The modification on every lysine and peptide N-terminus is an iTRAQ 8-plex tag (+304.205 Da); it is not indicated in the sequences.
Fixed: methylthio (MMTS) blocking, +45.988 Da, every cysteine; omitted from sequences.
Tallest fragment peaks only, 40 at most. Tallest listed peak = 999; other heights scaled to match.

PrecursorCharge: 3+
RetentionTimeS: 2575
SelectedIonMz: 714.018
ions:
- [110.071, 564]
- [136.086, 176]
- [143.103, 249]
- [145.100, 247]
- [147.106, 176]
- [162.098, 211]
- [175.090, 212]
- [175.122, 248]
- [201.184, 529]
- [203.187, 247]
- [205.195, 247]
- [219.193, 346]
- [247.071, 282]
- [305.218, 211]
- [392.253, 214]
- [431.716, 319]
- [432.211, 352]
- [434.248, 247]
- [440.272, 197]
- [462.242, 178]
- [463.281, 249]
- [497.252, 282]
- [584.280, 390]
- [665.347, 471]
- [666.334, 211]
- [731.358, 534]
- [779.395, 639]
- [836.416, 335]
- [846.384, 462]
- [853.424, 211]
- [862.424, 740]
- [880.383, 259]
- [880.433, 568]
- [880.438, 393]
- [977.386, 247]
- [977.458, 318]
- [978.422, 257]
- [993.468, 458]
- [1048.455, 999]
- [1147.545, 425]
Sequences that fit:
* SASDNTLVAMDFSGHAGR (confidence 0.99)
Modifications: only the fixed ones
Bond coverage: 11 of 17
Protein's organism: Homo sapiens
Neutral mass: 2139.032 Da
Residues whose order the peaks leave open: S1-A2, S3-D4, A9-M10, G14-G17
Fragment annotation: 110.07 Imm-H, 175.12 y(1), 463.28 b(2), 497.25 y(5), 584.28 y(6), 665.35 b(4), 731.36 y(7), 779.40 b(5), 846.38 y(8), 862.42 b(6)-H2O, 880.43 b(6), 1048.46 y(10), 1147.55 y(11)

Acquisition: The sample comes from Homo sapiens. Sample details: strain: Calu-3; material: cells. Peptides were produced with trypsin as the protease. Mass spectrometer: TripleTOF 5600.